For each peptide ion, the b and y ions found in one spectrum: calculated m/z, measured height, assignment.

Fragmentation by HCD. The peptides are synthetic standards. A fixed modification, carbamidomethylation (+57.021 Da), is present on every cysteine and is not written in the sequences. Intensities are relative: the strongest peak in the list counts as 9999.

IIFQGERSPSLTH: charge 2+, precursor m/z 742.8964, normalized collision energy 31
156.077(9999) [y1]
227.175(2614) [b2]
257.124(4152) [y2]
370.208(461) [y3]
374.244(461) [b3]
457.241(154) [y4]
554.293(615) [y5]
556.278(461) [y10^2+]
558.296(308) [b10^2+]
629.812(3999) [y11^2+]
641.325(308) [y6]
665.362(154) [b12^2+]
686.354(1077) [y12^2+]
797.426(308) [y7]
844.468(308) [b7]
926.469(308) [y8]
931.500(615) [b8]
983.490(1692) [y9]
1111.549(923) [y10]
1115.584(615) [b10]
1228.668(2153) [b11]
1258.617(2307) [y11]
1329.716(3691) [b12]

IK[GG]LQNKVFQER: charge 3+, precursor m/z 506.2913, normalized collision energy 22
175.119(500) [y1]
290.148(300) [y4^2+]
304.162(300) [y2]
339.682(900) [y5^2+]
356.229(1700) [b2]
403.730(500) [y6^2+]
420.259(1300) [b6^2+]
432.220(1100) [y3]
460.751(400) [y7^2+]
469.313(500) [b3]
469.793(4199) [b7^2+]
524.780(1000) [y8^2+]
543.327(600) [b8^2+]
579.289(7499) [y4]
581.322(9999) [y9^2+]
597.372(600) [b4]
671.878(500) [b10^2+]
678.357(3798) [y5]
702.391(4699) [y10^2+]
711.415(800) [b5]
839.510(900) [b6]

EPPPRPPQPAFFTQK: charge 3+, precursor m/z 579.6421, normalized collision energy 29
147.113(600) [y1]
227.103(300) [b2]
275.171(400) [y2]
376.219(800) [y3]
419.727(1600) [y7^2+]
523.287(700) [y4]
580.809(500) [y10^2+]
658.859(600) [y11^2+]
670.356(1500) [y5]
674.362(700) [b6]
707.385(6098) [y12^2+]
741.393(600) [y6]
755.912(9999) [y13^2+]
838.446(5400) [y7]
1160.610(400) [y10]

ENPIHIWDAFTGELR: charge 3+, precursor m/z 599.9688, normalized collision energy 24
175.119(200) [y1]
244.093(2199) [b2]
288.161(2099) [y5^2+]
288.203(1000) [y2]
352.690(700) [b6^2+]
361.695(1500) [y6^2+]
397.214(200) [y7^2+]
417.246(600) [y3]
445.730(300) [b7^2+]
474.267(6801) [y4]
503.243(500) [b8^2+]
538.762(800) [b9^2+]
575.315(9999) [y5]
604.309(200) [y10^2+]
612.296(500) [b10^2+]
662.820(300) [b11^2+]
672.838(1100) [y11^2+]
704.373(1000) [b6]
722.383(3601) [y6]
777.907(7499) [y13^2+]
793.420(1100) [y7]
890.452(400) [b7]
908.447(1700) [y8]
1005.479(400) [b8]
1076.516(2199) [b9]
1094.526(900) [y9]
1207.611(400) [y10]
1223.584(400) [b10]

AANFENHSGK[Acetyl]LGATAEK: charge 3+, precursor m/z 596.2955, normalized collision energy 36
143.081(5600) [b2]
147.113(4499) [y1]
257.124(2199) [b3]
276.155(3000) [y2]
347.193(3899) [y3]
448.240(4099) [y4]
519.277(1500) [y5]
570.804(2800) [y11^2+]
576.299(9999) [y6]
627.826(1600) [y12^2+]
689.383(5097) [y7]
692.347(2099) [y13^2+]
765.881(4899) [y14^2+]
822.902(2700) [y15^2+]
858.421(400) [y16^2+]
859.488(900) [y8]
916.510(3300) [y9]
928.391(1000) [b9]
1003.542(5297) [y10]
1140.601(1700) [y11]
1254.644(1000) [y12]

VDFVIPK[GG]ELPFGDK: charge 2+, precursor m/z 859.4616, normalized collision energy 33
147.113(200) [y1]
215.103(900) [b2]
262.140(100) [y2]
319.161(400) [y3]
362.171(8598) [b3]
461.239(2800) [b4]
466.230(200) [y4]
563.282(3798) [y5]
572.803(6899) [y9^2+]
574.324(200) [b5]
629.346(1100) [y10^2+]
676.366(1200) [y6]
805.409(900) [y7]
1047.547(600) [y8]
1144.600(9999) [y9]
1257.684(1899) [y10]
1356.752(300) [y11]

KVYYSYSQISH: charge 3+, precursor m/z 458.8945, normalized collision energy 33
156.077(9999) [y1]
228.171(300) [b2]
243.109(6601) [y2]
286.145(200) [y5^2+]
356.193(2500) [y3]
391.234(800) [b3]
484.251(500) [y4]
554.297(800) [b4]
571.283(2400) [y5]
641.329(1300) [b5]
734.347(200) [y6]
804.393(400) [b6]